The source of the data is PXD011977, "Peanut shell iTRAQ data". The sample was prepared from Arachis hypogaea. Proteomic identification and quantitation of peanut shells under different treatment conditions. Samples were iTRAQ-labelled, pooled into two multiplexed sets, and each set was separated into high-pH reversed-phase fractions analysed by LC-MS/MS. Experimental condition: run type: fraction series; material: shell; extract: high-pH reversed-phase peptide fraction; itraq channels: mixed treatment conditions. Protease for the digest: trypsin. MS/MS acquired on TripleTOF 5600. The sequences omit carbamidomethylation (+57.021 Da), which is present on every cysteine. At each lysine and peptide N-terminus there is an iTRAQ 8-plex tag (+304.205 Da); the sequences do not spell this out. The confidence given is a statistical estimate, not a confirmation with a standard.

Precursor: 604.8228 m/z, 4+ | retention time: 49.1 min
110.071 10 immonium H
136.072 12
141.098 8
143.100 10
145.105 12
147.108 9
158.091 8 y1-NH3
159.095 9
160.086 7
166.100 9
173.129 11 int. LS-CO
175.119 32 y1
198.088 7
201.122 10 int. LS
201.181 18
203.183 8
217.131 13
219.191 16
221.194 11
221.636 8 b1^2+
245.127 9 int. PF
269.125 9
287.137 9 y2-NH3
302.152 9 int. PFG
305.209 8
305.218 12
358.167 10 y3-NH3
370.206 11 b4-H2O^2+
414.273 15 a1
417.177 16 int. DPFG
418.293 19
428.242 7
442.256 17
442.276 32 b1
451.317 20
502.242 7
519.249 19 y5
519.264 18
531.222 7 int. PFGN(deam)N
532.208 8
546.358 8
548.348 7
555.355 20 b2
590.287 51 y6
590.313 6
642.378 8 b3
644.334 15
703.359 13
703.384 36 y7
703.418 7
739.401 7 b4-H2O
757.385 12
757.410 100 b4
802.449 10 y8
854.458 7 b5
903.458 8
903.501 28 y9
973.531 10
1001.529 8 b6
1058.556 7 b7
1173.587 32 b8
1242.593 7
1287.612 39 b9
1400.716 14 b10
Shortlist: {"HLSDPFGN(deam)NLLTVIAGSAER": "likely", "HLSDPFGNN(deam)LLTVIAGSAER": "unlikely"}
Too few site-determining ions to place the modification firmly.
Neutral mass: 2415.262 Da